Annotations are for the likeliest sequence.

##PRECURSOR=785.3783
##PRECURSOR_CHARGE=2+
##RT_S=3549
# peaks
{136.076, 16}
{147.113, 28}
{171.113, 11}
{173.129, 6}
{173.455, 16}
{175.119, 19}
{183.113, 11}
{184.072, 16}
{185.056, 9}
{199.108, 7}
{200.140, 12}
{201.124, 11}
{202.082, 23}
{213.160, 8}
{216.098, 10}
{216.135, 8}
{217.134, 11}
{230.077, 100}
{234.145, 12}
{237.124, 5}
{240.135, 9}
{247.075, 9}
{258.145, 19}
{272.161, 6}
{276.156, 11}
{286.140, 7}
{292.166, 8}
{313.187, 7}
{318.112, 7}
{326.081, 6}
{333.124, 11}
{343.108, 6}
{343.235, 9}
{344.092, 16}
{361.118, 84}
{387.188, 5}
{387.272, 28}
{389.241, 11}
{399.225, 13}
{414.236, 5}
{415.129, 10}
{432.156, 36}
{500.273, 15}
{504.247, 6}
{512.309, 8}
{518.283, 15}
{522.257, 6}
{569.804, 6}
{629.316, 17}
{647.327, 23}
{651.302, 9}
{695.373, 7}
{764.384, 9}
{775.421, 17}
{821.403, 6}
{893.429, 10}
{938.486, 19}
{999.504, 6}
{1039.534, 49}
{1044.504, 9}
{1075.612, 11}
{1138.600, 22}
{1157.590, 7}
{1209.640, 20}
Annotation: 147.113 is y1 | 276.156 is y2 | 389.241 is y3 | 518.283 is y4 | 647.327 is y5 | 775.421 is y6 | 938.486 is y7 | 1039.534 is y8 | 1138.600 is y9 | 569.804 is y9 2+ | 1209.640 is y10 | 230.077 is b2 | 361.118 is b3 | 432.156 is b4 | 258.145 is y2-H2O | 500.273 is y4-H2O | 629.316 is y5-H2O | 343.108 is b3-H2O | 344.092 is b3-NH3 | 415.129 is b4-NH3 | 202.082 is a2 | 333.124 is a3 | 171.113 is int AV | 173.129 is int VT-CO | 183.113 is int VT-H2O | 201.124 is int VT | 247.075 is int DM | 272.161 is int AVT | 292.166 is int YK | 318.112 is int DMA | 387.188 is int KEE | 522.257 is int TYKE | 136.076 is imm. Y
Best match: NDMAVTYKEELEK, 99%
Theoretical neutral mass: 1568.7392 Da
Explained intensity: 68%
Source protein: Cobalt chelatase (CbiK) (cbiK, D5REW9)
Protein's organism: Fusobacterium nucleatum
Residues the ladder does not order: N1-D2
Another precursor seems to contribute: TPSKIDAYGAGYISK, charge 2, m/z 785.91; its peaks: 199.108 is b2 | 234.145 is y2 | 286.140 is b3 | 414.236 is b4 | 695.373 is y7 | 1044.504 is y10 | 1157.590 is y11

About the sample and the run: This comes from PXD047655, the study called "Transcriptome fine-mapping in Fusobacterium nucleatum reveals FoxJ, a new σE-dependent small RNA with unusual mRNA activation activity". The sample was taken from Fusobacterium nucleatum subsp. nucleatum ATCC 23726. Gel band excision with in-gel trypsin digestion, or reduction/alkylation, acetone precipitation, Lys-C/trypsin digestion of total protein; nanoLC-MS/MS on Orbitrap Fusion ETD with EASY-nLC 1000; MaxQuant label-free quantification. Sample details: strain: ATCC 23726; material: cells; genome: NZ_CP028109.1. The protease here was trypsin. Instrument: Orbitrap Fusion (fragmentation by HCD).